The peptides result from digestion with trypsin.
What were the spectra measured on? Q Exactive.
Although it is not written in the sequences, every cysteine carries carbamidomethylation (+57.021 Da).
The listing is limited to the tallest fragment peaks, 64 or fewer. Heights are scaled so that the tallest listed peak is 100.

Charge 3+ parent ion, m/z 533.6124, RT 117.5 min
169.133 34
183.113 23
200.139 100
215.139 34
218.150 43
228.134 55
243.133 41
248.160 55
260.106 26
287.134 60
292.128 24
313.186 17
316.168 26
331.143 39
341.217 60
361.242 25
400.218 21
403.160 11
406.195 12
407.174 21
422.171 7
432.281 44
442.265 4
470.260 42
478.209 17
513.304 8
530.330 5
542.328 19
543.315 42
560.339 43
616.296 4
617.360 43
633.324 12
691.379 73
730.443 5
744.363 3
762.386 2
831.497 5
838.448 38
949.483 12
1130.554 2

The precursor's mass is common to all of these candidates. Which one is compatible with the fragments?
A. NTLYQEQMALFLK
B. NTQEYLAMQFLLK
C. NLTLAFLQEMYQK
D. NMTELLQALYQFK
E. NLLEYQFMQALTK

E (NLLEYQFMQALTK). Matched fragment ions of the b and y series: 0 for A, 0 for B, 3 for C, 0 for D and 10 for E.

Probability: 99%
Peak labels:
mz,ion
200.139,a(2)
215.139,internal LT
228.134,b(2)
243.133,internal LE
248.160,y(2)
260.106,internal MQ
292.128,internal YQ
313.186,internal QAL
331.143,internal MQA
341.217,b(3)
361.242,y(3)
406.195,internal LEY
407.174,internal QFM
432.281,y(4)
442.265,a(4)
470.260,b(4)
478.209,internal FMQA
542.328,y(5)-H2O
543.315,y(5)-NH3
560.339,y(5)
616.296,b(5)-NH3
633.324,b(5)
691.379,y(6)
838.448,y(7)
949.483,y(8)-NH3